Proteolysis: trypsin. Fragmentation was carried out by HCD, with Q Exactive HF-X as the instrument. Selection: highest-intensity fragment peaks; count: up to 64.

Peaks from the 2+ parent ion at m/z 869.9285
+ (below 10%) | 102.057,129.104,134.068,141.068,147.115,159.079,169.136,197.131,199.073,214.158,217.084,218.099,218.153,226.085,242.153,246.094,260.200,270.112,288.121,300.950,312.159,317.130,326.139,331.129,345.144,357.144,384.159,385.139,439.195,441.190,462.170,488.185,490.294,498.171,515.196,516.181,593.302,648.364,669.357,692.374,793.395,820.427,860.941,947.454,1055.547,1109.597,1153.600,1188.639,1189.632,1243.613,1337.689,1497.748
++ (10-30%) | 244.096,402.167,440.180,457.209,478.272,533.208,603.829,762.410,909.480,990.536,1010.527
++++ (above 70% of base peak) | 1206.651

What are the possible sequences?
ASENMPVTFNGTTELK [very high]

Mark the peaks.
[(102.057, "immonium E"), (129.104, "y1-H2O"), (141.068, "b2-H2O"), (147.115, "y1"), (159.079, "b2"), (169.136, "PV-CO internal"), (197.131, "PV internal"), (199.073, "SE-H2O internal"), (217.084, "SE internal"), (218.099, "NM-CO internal"), (226.085, "EN-H2O internal"), (244.096, "EN internal"), (246.094, "NM internal"), (260.200, "y2"), (270.112, "b3-H2O"), (288.121, "b3"), (331.129, "SEN internal"), (384.159, "b4-H2O"), (385.139, "b4-NH3"), (402.167, "b4"), (462.170, "SENM internal"), (490.294, "y4"), (515.196, "b5-H2O"), (516.181, "b5-NH3"), (533.208, "b5"), (603.829, "y11++"), (648.364, "y6"), (669.357, "y12++"), (762.410, "y7"), (909.480, "y8"), (1010.527, "y9"), (1109.597, "y10"), (1188.639, "y11-H2O"), (1189.632, "y11-NH3"), (1206.651, "y11"), (1337.689, "y12")]

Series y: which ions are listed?
y1, y2, y4, y6, y7, y8, y9, y10, y11 and y12.

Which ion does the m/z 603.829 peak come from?
At m/z 603.829 the ion is y11++, which denotes the last 11 residues (PVTFNGTTELK), charge 2+.